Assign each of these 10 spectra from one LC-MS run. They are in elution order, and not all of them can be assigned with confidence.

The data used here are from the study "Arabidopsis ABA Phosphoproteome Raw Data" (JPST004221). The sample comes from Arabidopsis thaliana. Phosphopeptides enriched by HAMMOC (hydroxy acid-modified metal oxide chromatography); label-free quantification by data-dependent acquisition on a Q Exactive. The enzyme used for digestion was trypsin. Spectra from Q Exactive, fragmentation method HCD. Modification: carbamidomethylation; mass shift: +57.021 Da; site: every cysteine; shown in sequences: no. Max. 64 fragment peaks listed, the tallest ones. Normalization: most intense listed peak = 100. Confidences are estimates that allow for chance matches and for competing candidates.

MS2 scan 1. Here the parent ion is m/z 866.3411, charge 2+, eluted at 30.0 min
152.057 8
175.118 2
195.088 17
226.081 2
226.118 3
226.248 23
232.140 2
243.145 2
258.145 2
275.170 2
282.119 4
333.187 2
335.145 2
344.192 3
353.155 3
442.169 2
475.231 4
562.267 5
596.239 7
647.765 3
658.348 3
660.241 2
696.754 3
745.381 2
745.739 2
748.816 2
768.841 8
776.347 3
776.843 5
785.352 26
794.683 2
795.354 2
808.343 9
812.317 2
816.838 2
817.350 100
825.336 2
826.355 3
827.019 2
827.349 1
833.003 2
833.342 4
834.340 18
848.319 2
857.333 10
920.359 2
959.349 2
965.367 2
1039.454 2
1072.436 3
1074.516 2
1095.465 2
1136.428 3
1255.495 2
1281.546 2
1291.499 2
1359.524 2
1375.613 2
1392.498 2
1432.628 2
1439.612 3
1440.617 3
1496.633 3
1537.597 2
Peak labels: 275.170 y(2) +QK, 442.169 y(3) +S[+79.9663], 660.241 y(5) +SM, 920.359 y(7) +M[+15.9949]L, 1136.428 y(9) +SE, 1537.597 y(14), 195.088 b(2) +HG, 282.119 b(3) +S, 353.155 b(4) +A, 596.239 b(7) +GAD, 812.317 b(9) +SE, 959.349 b(10) +M[+15.9949], 1072.436 b(11) +L, 258.145 y(2)-NH3, 344.192 y(3)-H3PO4, 475.231 y(4)-H3PO4, 562.267 y(5)-H3PO4, 1281.546 y(12)-H3PO4, 1439.612 y(14)-H3PO4, 1496.633 y(15)-H3PO4, 748.816 y(15)-H3PO4++, 335.145 b(4)-H2O, 1095.465 b(12)-CH4SO, 1359.524 b(14)-H3PO4, 817.350 precursor-H3PO4++, 834.340 precursor-CH4SO++, 857.333 precursor-H2O++, 1440.617 y(14)-H3PO4 13C
Peptide call: HGSAGADSEM[+15.9949]LSMS[+79.9663]QK
Confidence: near certain
Also possible: none found
PTMs: oxidation on M10 and phosphorylation on S14
Monoisotopic mass: 1730.6641 Da

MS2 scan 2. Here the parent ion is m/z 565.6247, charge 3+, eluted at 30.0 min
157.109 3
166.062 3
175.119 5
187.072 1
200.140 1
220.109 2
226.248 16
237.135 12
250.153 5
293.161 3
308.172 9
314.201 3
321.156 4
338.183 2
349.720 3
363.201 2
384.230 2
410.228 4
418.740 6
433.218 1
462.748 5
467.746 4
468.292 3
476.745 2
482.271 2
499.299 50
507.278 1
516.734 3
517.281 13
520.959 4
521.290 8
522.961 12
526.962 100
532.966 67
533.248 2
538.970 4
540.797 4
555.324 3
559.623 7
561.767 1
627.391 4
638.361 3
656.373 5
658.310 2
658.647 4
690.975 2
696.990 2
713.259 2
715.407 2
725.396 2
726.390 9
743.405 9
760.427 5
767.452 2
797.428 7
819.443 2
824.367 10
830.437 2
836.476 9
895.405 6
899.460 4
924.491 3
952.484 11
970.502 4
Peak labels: 175.119 y(1) +R, 499.299 y(4) +PLN, 250.153 y(4)++, 627.391 y(5) +K, 314.201 y(5)++, 349.720 y(6)++ +A, 433.218 y(7)++ +S[+79.9663], 468.292 b(4), 555.324 b(5) +S, 656.373 b(6) +T, 743.405 b(7) +S, 830.437 b(8) +S, 157.109 y(1)-H2O, 482.271 y(4)-NH3, 767.452 y(7)-H3PO4, 384.230 y(7)-H3PO4++, 561.767 y(10)-H2O++, 237.135 b(2)-NH3, 338.183 b(3)-NH3, 638.361 b(6)-H2O, 725.396 b(7)-H2O, 363.201 b(7)-H2O++, 899.460 b(9)-H3PO4, 970.502 b(10)-H3PO4, 715.407 a(7), 532.966 precursor-H3PO4+++, 559.623 precursor-H2O+++, 200.140 int. AK
Peptide call: RPTISTSSS[+79.9663]AKPLNR
Confidence: near certain
Also possible: none found
PTMs: phosphorylation on S9
Monoisotopic mass: 1693.8512 Da

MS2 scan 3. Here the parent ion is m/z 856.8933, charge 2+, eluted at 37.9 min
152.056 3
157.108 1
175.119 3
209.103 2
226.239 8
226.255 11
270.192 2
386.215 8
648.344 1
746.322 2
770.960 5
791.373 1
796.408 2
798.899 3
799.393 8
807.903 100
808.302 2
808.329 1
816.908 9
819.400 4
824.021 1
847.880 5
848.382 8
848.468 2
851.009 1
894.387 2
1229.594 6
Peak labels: 175.119 y(1) +R, 386.215 y(3) +PN, 894.387 y(7), 270.192 b(2) +RL, 819.400 b(7), 157.108 y(1)-H2O, 796.408 y(7)-H3PO4, 1229.594 b(11)-H3PO4, 807.903 precursor-H3PO4++, 847.880 precursor-H2O++, 848.382 precursor-NH3++
Peptide call: RLPYSSDVNQS[+79.9663]PNR
Confidence: very likely
Also possible: none found
PTMs: phosphorylation on S11
Monoisotopic mass: 1711.7679 Da

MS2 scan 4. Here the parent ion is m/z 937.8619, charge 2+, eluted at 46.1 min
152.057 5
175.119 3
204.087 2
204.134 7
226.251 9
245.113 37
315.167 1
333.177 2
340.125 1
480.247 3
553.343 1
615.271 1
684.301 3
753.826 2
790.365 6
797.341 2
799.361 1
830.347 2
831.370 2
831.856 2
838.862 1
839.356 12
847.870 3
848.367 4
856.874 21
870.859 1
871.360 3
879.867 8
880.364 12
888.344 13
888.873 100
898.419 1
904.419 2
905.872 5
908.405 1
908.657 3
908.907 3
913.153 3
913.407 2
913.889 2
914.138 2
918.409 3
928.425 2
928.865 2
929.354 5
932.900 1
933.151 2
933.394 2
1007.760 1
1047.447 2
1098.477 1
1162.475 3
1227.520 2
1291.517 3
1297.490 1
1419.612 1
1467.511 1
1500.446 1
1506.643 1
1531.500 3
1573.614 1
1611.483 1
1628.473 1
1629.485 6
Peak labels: 204.134 y(2) +GK, 333.177 y(3) +E, 480.247 y(4) +F, 684.301 y(6) +GM[+15.9949], 831.370 y(7) +F, 918.409 y(8) +S, 1047.447 y(9) +E, 1162.475 y(10) +D, 1291.517 y(11) +E, 1419.612 y(12) +K, 1506.643 y(13) +S, 753.826 y(13)++, 797.341 y(14)++ +S, 315.167 y(3)-H2O, 1098.477 y(10)-CH4SO, 1227.520 y(11)-CH4SO, 831.856 y(15)-H3PO4++, 615.271 b(6)-H3PO4, 1297.490 b(12)-H3PO4, 1573.614 b(14)-H3PO4, 888.873 precursor-H3PO4++, 928.865 precursor-H2O++, 929.354 precursor-NH3++
Peptide call: NS[+79.9663]SSKEDESFGM[+15.9949]FEGK
Confidence: very likely
Also possible: none found
PTMs: phosphorylation on S2 and oxidation on M12
Monoisotopic mass: 1873.7077 Da

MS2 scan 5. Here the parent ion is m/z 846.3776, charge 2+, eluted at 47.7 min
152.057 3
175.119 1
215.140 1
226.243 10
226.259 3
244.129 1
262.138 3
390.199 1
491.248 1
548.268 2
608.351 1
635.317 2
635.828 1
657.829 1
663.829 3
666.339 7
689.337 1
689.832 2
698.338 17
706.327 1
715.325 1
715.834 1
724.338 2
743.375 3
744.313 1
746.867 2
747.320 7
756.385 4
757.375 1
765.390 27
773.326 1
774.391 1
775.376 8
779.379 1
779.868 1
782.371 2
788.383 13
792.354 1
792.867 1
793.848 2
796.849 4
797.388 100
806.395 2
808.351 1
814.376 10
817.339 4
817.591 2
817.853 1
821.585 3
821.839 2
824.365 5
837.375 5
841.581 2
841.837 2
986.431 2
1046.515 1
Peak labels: 262.138 y(2) +DK, 390.199 y(3) +Q, 491.248 y(4) +T, 548.268 y(5) +G, 782.371 y(7) +FS, 986.431 y(9) +GM[+15.9949], 663.829 y(12)++ +RLA, 747.320 y(13)++ +S[+79.9663], 706.327 b(6), 773.326 b(14)++, 244.129 y(2)-H2O, 698.338 y(13)-H3PO4++, 715.325 y(13)-CH4SO++, 746.867 y(14)-H3PO4++, 608.351 b(6)-H3PO4, 1046.515 b(10)-H3PO4, 724.338 b(14)-H3PO4++, 797.388 precursor-H3PO4++, 814.376 precursor-CH4SO++, 837.375 precursor-H2O++
Peptide call: TPS[+79.9663]RLAGM[+15.9949]FSGTQDK
Confidence: near certain
Also possible: none found
PTMs: phosphorylation on S3 and oxidation on M8
Monoisotopic mass: 1690.7386 Da
Protein: LIM domain-containing protein WLIM2a (WLIN2A, O04193)
Position in protein: 94-108

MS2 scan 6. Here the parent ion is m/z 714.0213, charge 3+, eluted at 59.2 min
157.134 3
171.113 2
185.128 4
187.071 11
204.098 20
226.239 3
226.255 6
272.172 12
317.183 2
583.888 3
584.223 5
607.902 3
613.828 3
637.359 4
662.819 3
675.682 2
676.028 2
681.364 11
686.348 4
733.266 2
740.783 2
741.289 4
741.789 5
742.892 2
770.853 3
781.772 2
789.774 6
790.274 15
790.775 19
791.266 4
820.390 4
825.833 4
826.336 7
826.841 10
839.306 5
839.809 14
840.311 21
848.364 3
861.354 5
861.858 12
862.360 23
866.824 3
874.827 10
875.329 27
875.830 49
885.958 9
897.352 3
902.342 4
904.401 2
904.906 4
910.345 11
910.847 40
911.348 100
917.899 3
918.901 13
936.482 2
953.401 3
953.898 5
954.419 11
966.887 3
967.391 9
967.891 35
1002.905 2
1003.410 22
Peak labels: 662.819 y(12)++, 770.853 y(14)++ +SE, 820.390 y(15)++ +V, 171.113 b(2) +GI, 613.828 y(12)-H3PO4++, 936.482 y(19)-H3PO4++, 681.364 precursor-H3PO4+++
Peptide call: GISSGVVSEPASNSVIS[+79.9663]GEKR
Confidence: toss-up
Also possible: GISSGVVSEPASNS[+79.9663]VISGEKR [long shot]; GISSGVVSEPAS[+79.9663]NSVISGEKR [long shot]
The doubt is over which residue is modified.

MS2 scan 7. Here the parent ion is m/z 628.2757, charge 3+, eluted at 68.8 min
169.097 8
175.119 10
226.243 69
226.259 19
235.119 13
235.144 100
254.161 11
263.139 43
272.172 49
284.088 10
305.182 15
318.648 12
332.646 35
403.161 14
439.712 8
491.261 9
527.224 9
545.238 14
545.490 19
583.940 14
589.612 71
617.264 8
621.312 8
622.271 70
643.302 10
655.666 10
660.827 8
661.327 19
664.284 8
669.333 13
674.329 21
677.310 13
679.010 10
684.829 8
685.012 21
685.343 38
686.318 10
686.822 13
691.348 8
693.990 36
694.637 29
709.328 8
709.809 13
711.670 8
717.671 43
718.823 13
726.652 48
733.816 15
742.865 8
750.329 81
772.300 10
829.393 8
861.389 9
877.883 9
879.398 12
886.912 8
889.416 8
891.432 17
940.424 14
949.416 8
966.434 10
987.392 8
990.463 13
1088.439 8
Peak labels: 305.182 y(3) +GTK, 491.261 y(4) +W, 772.300 y(6) +NS[+79.9663], 987.392 y(8) +SQ, 1088.439 y(9) +T, 877.883 y(15)++, 545.238 b(5), 674.329 y(6)-H3PO4, 889.416 y(8)-H3PO4, 990.463 y(9)-H3PO4, 669.333 y(12)-H3PO4++, 709.809 y(12)-NH3++, 742.865 y(13)-H3PO4++, 284.088 b(3)-NH3, 527.224 b(5)-H2O, 664.284 b(6)-H2O, 332.646 b(6)-H2O++, 879.398 b(8)-NH3, 439.712 b(8)-H2O++, 966.434 b(9)-NH3, 622.271 precursor-H2O+++
Peptide call: QGDFPHLTSQNS[+79.9663]WGTK
Confidence: near certain
Also possible: none found
PTMs: phosphorylation on S12
Monoisotopic mass: 1881.8047 Da

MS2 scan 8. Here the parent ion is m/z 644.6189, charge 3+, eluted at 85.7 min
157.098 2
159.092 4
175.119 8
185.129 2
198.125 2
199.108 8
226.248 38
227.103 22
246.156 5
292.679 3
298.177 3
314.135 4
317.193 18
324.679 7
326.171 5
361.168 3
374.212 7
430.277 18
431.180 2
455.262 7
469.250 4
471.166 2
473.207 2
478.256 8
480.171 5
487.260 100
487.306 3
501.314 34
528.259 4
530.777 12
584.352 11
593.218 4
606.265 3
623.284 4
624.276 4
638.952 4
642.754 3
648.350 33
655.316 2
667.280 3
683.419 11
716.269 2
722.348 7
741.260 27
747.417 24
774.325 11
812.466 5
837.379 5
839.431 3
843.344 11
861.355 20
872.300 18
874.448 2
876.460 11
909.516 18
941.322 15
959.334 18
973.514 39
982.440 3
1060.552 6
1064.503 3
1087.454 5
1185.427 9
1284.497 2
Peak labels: 175.119 y(1) +R, 246.156 y(2) +A, 317.193 y(3) +A, 430.277 y(4) +L, 501.314 y(5) +A, 648.350 y(6) +M[+15.9949], 324.679 y(6)++, 747.417 y(7) +V, 374.212 y(7)++, 876.460 y(8) +E, 973.514 y(9) +P, 487.260 y(9)++, 1060.552 y(10) +S, 530.777 y(10)++, 741.260 b(6), 872.300 b(7) +M, 959.334 b(8) +S, 480.171 b(8)++, 1185.427 b(10) +PE, 593.218 b(10)++, 1284.497 b(11) +V, 642.754 b(11)++, 716.269 b(12)++ +M[+15.9949], 584.352 y(6)-CH4SO, 292.679 y(6)-CH4SO++, 683.419 y(7)-CH4SO, 812.466 y(8)-CH4SO, 909.516 y(9)-CH4SO, 455.262 y(9)-CH4SO++, 478.256 y(9)-H2O++, 198.125 b(2)-H2O, 199.108 b(2)-NH3, 528.259 b(5)-H3PO4, 774.325 b(7)-H3PO4, 861.355 b(8)-H3PO4, 941.322 b(8)-H2O, 431.180 b(8)-H3PO4++, 471.166 b(8)-H2O++, 1087.454 b(10)-H3PO4, 667.280 b(12)-H3PO4++, 623.284 precursor-CH4SO+++, 185.129 int. AL, 227.103 int. PE, 314.135 int. SPE, 326.171 int. PEV, 473.207 int. PEVM[+15.9949], 159.092 immonium W
Peptide call: KSGS[+79.9663]WDMSPEVM[+15.9949]ALAAR
Confidence: toss-up
Also possible: KS[+79.9663]GSWDMSPEVM[+15.9949]ALAAR [long shot]
The doubt is over which residue is modified.

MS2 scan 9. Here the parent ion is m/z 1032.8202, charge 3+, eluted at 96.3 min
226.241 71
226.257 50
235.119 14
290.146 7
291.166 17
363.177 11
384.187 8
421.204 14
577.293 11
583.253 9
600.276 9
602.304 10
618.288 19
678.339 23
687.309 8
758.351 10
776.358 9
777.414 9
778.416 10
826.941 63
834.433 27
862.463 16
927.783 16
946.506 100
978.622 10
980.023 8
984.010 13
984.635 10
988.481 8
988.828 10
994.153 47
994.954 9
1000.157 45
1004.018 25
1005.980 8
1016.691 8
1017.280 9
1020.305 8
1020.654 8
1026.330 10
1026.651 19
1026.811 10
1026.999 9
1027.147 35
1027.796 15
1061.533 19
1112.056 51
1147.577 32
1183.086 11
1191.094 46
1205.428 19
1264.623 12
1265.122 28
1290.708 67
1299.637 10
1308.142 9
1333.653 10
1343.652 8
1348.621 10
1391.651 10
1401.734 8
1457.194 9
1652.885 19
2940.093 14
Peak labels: 291.166 y(3) +SGK, 577.293 y(7), 678.339 y(8) +T, 777.414 y(9) +V, 834.433 y(10) +G, 1290.708 y(14), 778.416 y(16)++ +HQ, 1652.885 y(17) +P, 826.941 y(17)++, 862.463 y(18)++ +A, 946.506 y(20)++ +PA, 1004.018 y(21)++ +D, 1061.533 y(22)++ +D, 1112.056 y(23)++ +T, 1147.577 y(24)++ +A, 1191.094 y(25)++ +S, 1264.623 y(26)++ +F, 1308.142 y(27)++ +S, 1391.651 y(28)++ +S[+79.9663], 1205.428 b(11), 1401.734 y(15)-NH3, 1299.637 y(27)-NH3++, 384.187 b(4)-H3PO4, 618.288 b(6)-H3PO4, 776.358 b(8)-H3PO4, 1000.157 precursor-H3PO4+++, 1026.811 precursor-H2O+++, 1027.147 precursor-NH3+++, 235.119 int. PH, 363.177 int. PHQ, 602.304 int. PAAPHQ, 1265.122 y(26)++ 13C
Peptide call: LSNS[+79.9663]SFSATDDPAAPHQPFVIGVTGGTASGK
Confidence: toss-up
Also possible: LS[+79.9663]NSSFSATDDPAAPHQPFVIGVTGGTASGK [toss-up]; LSNSS[+79.9663]FSATDDPAAPHQPFVIGVTGGTASGK [long shot]
The doubt is over which residue is modified.
Protein: Uridine/cytidine kinase UKL1, chloroplastic (UKL2, Q9LK34)
Position in protein: 45-75

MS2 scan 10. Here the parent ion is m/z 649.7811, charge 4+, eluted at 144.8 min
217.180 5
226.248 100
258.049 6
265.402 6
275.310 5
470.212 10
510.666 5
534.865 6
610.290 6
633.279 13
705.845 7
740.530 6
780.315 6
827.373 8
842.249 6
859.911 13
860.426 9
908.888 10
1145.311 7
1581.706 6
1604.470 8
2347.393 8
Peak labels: 827.373 y(13)++, 908.888 y(14)++ +Y, 470.212 b(5), 633.279 b(6) +Y, 780.315 b(7) +M[+15.9949], 859.911 y(14)-H3PO4++
Peptide call: HGGFAYM[+15.9949]YFDDDES[+79.9663]HKAIQLR
Confidence: toss-up
Also possible: none found